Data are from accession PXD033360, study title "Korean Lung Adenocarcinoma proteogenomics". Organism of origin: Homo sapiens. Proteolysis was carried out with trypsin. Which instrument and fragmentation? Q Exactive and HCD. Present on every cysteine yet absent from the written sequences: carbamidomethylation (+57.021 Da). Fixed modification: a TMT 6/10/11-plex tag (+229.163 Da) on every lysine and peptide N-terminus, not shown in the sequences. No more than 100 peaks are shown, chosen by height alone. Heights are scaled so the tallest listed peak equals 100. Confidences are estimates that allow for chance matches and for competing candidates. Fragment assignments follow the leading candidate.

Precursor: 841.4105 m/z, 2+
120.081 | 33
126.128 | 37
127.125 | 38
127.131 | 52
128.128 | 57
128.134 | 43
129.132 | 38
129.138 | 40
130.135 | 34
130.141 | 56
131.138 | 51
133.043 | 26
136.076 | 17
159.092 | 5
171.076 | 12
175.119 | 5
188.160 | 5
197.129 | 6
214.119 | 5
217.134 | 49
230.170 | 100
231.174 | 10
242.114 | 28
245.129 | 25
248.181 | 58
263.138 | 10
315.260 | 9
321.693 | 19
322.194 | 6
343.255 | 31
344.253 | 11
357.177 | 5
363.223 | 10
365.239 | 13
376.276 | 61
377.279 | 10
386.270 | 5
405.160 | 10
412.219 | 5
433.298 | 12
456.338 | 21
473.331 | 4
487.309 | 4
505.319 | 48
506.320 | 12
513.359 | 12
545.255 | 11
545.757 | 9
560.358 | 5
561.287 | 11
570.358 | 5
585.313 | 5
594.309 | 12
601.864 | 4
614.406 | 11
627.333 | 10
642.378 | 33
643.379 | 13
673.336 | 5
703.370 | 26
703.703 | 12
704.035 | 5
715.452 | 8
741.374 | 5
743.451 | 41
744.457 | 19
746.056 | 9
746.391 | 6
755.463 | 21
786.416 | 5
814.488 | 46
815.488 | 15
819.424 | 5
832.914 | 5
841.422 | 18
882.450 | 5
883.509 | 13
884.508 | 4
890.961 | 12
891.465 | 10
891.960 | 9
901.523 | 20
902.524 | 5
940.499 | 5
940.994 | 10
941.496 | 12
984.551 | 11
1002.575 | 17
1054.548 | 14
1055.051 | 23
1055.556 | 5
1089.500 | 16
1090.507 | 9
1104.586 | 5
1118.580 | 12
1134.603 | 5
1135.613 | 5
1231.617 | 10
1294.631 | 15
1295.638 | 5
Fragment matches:
263.138 → y(2)
343.255 → b(1)
456.338 → b(2)
513.359 → b(3)
614.406 → b(4)
743.451 → b(5)
814.488 → b(6)
901.523 → b(7)
1002.575 → b(8)
245.129 → y(2)-18
883.509 → b(7)-18
984.551 → b(8)-18
315.260 → a(1)
715.452 → a(5)
405.160 → internal-CPF
120.081 → F immonium
133.043 → C(cam) immonium
230.170 → whole tag
126.128 → reporter ion
127.125 → reporter ion
127.131 → reporter ion
128.128 → reporter ion
128.134 → reporter ion
129.132 → reporter ion
129.138 → reporter ion
130.135 → reporter ion
130.141 → reporter ion
131.138 → reporter ion
231.174 → whole tag iso1
744.457 → b(5) iso1
815.488 → b(6) iso1
884.508 → b(7)-18 iso1
902.524 → b(7) iso1
Peptide call: LLGTEASTCCPFP [secure, 99%]
Precursor error: +0.6 ppm
Share of listed intensity explained: 53%
Observed mass: 1680.806 Da
Order not shown by the fragments: C9-P11, F12-P13